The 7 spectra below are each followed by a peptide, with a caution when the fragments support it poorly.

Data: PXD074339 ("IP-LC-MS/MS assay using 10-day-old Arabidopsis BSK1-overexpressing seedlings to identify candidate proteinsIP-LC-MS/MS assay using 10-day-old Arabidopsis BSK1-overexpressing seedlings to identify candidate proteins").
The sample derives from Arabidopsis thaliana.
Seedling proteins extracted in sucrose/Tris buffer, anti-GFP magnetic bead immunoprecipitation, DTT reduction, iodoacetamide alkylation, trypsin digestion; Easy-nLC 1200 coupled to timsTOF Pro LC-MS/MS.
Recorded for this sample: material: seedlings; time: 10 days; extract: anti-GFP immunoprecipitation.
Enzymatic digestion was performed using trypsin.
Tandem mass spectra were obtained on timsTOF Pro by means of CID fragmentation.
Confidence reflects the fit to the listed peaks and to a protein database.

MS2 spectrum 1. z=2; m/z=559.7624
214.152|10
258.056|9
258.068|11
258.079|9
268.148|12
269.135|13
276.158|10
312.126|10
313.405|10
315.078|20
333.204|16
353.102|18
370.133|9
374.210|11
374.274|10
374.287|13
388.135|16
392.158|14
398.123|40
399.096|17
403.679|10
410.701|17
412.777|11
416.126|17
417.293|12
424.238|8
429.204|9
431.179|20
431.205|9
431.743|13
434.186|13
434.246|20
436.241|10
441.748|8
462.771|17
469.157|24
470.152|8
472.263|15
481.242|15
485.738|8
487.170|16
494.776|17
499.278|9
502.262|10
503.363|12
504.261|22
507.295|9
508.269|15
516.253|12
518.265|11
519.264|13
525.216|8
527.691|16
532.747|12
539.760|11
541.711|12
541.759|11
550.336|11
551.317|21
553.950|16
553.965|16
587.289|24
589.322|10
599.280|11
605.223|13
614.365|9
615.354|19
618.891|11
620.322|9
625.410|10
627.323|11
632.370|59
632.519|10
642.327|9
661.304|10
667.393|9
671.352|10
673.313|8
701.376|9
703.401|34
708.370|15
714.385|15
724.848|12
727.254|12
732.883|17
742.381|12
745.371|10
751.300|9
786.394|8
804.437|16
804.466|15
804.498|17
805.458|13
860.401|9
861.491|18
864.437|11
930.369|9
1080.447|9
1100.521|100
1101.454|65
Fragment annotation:
| m/z | ion |
|---|---|
| 374.274 | y3 |
| 632.370 | y5 |
| 703.401 | y6 |
| 258.056 | b2 |
| 315.078 | b3 |
| 416.126 | b4 |
| 399.096 | b4-NH3 |
| 469.157 | b5-H2O |
Leading candidate: C(+57.02)N(-17.03)GTAEEVKK
Probability correct: 0.40
Lower-ranked matches: anything else 0.60
Precursor neutral mass: 1117.510 Da

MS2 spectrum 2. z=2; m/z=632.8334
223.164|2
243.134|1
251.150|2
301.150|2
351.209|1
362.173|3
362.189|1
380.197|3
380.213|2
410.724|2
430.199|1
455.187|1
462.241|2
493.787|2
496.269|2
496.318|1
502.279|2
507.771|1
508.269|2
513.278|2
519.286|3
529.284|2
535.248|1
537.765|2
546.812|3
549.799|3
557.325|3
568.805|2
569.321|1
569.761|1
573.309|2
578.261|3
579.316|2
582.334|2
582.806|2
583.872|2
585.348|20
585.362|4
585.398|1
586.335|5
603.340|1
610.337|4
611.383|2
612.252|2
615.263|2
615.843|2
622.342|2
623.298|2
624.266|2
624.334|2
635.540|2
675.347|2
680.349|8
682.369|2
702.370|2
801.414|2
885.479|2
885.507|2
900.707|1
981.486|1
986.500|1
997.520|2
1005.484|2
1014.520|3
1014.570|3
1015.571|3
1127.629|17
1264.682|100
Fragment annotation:
| m/z | ion |
|---|---|
| 585.348 | y5 |
| 885.479 | y7 |
| 1014.520 | y8 |
| 507.771 | y8^2 |
| 1127.629 | y9 |
| 251.150 | b2 |
| 380.197 | b3 |
| 680.349 | b5 |
| 682.369 | y6-H2O |
| 997.520 | y8-NH3 |
| 362.189 | b3-H2O |
| 624.334 | parent-NH3^2 |
Leading candidate: HIEK(+57.02)DPALER
Probability correct: 0.20
Lower-ranked matches: HIEKD(+57.02)PALER 0.05; anything else 0.75
The doubt is over which residue is modified.
Precursor neutral mass: 1263.652 Da

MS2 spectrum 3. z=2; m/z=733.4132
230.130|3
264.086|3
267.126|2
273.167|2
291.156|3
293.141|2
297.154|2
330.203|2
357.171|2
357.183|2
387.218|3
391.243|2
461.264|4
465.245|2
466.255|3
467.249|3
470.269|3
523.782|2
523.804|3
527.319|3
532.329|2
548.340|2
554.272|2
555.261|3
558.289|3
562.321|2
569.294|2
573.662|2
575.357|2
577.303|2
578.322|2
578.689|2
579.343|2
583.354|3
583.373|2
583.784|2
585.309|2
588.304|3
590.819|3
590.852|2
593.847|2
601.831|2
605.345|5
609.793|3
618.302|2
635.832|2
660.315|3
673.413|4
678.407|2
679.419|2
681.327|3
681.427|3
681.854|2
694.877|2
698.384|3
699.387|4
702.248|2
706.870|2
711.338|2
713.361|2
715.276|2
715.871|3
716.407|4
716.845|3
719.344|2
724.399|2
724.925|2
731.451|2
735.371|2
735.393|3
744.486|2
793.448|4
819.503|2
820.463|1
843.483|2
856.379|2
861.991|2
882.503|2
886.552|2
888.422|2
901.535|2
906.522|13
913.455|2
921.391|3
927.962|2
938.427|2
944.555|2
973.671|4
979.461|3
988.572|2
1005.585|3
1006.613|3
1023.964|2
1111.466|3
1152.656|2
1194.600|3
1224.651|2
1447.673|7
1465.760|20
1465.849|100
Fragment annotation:
| m/z | ion |
|---|---|
| 466.255 | y4 |
| 579.343 | y5 |
| 678.407 | y6 |
| 793.448 | y7 |
| 906.522 | y8 |
| 1005.585 | y9 |
| 1152.656 | y10 |
| 673.413 | b5 |
| 562.321 | y5-NH3 |
| 988.572 | y9-NH3 |
| 297.154 | b2-NH3 |
Leading candidate: K(+57.02)QFVIDVLHPGR
Probability correct: 0.25
Lower-ranked matches: (+57.02)-KQFVIDVLHPGR 0.10; anything else 0.65
The doubt is over which residue is modified.
Precursor neutral mass: 1464.812 Da

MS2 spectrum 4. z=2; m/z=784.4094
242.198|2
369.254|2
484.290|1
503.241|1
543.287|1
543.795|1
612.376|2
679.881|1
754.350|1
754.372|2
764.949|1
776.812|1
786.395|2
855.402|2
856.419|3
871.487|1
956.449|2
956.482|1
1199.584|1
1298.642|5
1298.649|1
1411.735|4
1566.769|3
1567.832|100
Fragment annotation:
| m/z | ion |
|---|---|
| 754.350 | y7 |
| 855.402 | y8 |
| 956.449 | y9 |
| 1199.584 | y11 |
| 1298.642 | y12 |
| 1411.735 | y13 |
| 369.254 | b3 |
| 612.376 | b5 |
| 871.487 | b8 |
Leading candidate: (+57.02)-VLVDKTTGSSYNAR
Probability correct: 0.40
Lower-ranked matches: anything else 0.60
Precursor neutral mass: 1566.804 Da

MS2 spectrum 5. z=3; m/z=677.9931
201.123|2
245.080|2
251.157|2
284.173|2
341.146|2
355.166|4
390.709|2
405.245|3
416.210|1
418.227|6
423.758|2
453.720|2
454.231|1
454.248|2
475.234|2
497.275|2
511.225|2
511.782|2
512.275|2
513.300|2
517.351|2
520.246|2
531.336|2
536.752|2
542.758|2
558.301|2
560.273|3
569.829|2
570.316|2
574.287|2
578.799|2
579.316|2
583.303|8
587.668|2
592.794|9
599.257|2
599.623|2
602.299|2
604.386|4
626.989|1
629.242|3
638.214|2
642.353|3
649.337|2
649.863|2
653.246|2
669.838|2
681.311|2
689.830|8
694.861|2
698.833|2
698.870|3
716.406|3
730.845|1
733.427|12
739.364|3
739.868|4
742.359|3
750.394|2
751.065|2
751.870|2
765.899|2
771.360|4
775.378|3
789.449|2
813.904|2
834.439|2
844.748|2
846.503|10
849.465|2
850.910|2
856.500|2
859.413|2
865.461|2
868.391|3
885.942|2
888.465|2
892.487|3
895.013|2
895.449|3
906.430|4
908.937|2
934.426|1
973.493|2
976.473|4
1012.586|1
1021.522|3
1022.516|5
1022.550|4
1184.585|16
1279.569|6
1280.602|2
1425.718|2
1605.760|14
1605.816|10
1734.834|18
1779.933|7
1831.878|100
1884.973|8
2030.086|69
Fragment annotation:
| m/z | ion |
|---|---|
| 583.303 | y5 |
| 906.430 | y7 |
| 453.720 | y7^2 |
| 560.273 | y9^2 |
| 1279.569 | y10 |
| 689.830 | y11^2 |
| 739.364 | y12^2 |
| 1605.760 | y14 |
| 1734.834 | y15 |
| 1831.878 | y16 |
| 201.123 | b2 |
| 681.311 | y11-NH3^2 |
| 730.845 | y12-NH3^2 |
| 859.413 | y15-NH3^2 |
| 895.449 | b9-H2O |
| 355.166 | internal PEGA |
| 739.868 | y12^2 M+1 |
Leading candidate: SIPEGAVVC(+57.02)NVEH(+57.02)HVGDR
Probability correct: 0.30
Lower-ranked matches: SIPEGAVVC(+57.02)NVE(+57.02)HHVGDR 0.10; anything else 0.60
The doubt is over which residue is modified.
Precursor neutral mass: 2030.957 Da

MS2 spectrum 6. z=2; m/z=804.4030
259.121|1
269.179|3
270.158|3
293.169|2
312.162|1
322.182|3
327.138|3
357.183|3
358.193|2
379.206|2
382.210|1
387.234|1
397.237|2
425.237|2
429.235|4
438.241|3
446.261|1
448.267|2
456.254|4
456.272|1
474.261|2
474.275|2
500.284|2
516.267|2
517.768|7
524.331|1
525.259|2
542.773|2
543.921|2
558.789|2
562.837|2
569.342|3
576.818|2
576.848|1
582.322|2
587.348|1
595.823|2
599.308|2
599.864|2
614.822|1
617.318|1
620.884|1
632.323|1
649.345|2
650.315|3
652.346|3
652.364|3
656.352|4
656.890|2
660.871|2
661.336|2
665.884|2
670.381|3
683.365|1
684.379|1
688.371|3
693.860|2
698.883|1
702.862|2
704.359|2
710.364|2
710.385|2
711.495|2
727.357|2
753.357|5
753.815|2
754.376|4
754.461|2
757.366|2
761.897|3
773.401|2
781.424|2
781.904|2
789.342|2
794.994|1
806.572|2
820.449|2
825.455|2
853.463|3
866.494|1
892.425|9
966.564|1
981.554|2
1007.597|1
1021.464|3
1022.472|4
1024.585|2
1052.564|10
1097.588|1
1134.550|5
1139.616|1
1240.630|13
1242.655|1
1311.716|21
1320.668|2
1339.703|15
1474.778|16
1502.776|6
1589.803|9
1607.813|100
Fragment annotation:
| m/z | ion |
|---|---|
| 892.425 | y8 |
| 1021.464 | y9 |
| 1134.550 | y10 |
| 617.318 | y11^2 |
| 1320.668 | y12 |
| 710.364 | y13^2 |
| 474.261 | b5 |
| 587.348 | b6 |
| 853.463 | b8 |
| 981.554 | b9 |
| 1240.630 | b12 |
| 1339.703 | b13 |
| 1502.776 | b14 |
| 357.183 | b4-H2O |
| 456.254 | b5-H2O |
| 569.342 | b6-H2O |
| 661.336 | b13-H2O^2 |
| 825.455 | a8 |
| 1474.778 | a14 |
| 1607.813 | parent |
Leading candidate: STVSVIEHKDSGVYS
Probability correct: 0.99
Modified residues: none; Explained intensity: 49%; Precursor neutral mass: 1606.791 Da

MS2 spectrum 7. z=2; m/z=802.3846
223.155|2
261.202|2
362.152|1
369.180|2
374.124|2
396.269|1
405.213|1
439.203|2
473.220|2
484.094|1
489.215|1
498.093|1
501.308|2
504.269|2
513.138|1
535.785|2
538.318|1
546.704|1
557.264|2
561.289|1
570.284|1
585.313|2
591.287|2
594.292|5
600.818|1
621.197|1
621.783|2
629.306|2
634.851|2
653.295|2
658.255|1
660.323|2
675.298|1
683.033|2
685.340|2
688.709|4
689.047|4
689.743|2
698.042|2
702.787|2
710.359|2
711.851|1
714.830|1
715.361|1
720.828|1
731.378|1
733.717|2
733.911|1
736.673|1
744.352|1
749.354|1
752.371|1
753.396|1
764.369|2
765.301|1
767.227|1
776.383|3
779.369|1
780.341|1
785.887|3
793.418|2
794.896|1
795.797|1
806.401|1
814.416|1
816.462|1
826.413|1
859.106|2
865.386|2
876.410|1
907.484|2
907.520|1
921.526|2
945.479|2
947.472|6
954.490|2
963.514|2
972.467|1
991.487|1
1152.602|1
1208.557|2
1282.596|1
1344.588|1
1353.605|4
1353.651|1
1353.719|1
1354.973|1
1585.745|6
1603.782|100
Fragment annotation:
| m/z | ion |
|---|---|
| 504.269 | y4 |
| 947.472 | y8 |
| 1282.596 | y11 |
| 1353.605 | y12 |
| 1344.588 | b12 |
| 744.352 | y6-NH3 |
| 720.828 | b13-NH3^2 |
| 223.155 | a2 |
Leading candidate: HLAGYDSVQEEDLK
Probability correct: 0.55
Lower-ranked matches: anything else 0.45
Precursor neutral mass: 1602.755 Da